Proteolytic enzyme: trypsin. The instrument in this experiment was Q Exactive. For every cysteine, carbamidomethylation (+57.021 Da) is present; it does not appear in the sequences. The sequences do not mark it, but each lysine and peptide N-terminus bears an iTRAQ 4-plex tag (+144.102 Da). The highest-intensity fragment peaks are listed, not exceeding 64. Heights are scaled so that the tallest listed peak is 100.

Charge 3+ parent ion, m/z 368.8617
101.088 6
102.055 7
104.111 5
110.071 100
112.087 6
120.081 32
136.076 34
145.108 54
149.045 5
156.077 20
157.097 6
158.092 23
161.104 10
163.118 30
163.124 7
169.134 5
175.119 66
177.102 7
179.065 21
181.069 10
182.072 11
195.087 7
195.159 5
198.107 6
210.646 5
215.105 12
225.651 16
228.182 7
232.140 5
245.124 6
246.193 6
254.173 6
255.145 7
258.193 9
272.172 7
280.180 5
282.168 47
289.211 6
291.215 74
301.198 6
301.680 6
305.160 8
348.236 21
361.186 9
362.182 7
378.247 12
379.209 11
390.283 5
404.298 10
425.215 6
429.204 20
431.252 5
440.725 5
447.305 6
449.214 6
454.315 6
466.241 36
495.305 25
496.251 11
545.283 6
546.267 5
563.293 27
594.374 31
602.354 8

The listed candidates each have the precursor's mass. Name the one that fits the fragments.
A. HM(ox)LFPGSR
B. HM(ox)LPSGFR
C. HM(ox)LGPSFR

Answer: B
The matched b and y ions number 5 for A, 7 for B and 5 for C.

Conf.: 99%
Identified fragments: {"y1 +R": 175.12, "y3 +GF": 379.21, "y4 +S": 466.24, "y5 +P": 563.29, "b1 +H": 282.17, "b2 +M(ox)": 429.20, "b2^2": 215.11, "y1-NH3": 158.09, "y2-NH3": 305.16, "y3-NH3": 362.18, "y4-NH3": 449.21, "y5-H2O": 545.28, "y5-NH3": 546.27, "a1": 254.17, "imm H": 110.07, "imm R-NH3": 112.09, "imm F": 120.08, "cleaved tag": 145.11}